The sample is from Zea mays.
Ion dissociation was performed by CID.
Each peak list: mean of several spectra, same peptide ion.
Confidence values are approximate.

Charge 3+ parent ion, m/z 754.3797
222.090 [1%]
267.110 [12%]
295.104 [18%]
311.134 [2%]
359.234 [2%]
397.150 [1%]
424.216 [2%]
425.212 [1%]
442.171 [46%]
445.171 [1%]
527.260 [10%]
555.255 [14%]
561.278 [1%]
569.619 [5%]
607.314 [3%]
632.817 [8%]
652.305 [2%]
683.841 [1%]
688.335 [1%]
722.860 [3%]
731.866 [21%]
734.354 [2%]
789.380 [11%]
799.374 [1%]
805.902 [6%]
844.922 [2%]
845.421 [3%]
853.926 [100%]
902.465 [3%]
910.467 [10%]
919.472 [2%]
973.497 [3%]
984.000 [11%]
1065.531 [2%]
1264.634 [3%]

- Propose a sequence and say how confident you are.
    MYFIPFPTPGHALPMSDLAR, 0.99

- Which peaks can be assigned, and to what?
  359.234	y3
789.380	y7
902.465	y8
973.497	y9
1264.634	y12
632.817	y12 2+
731.866	y14 2+
853.926	y16 2+
910.467	y17 2+
607.314	y17 3+
984.000	y18 2+
1065.531	y19 2+
295.104	b2
442.171	b3
555.255	b4
652.305	b5
799.374	b6
722.860	y14-H2O 2+
844.922	y16-H2O 2+
845.421	y16-NH3 2+
267.110	a2
527.260	a4
311.134	int(YF)
424.216	int(YFI)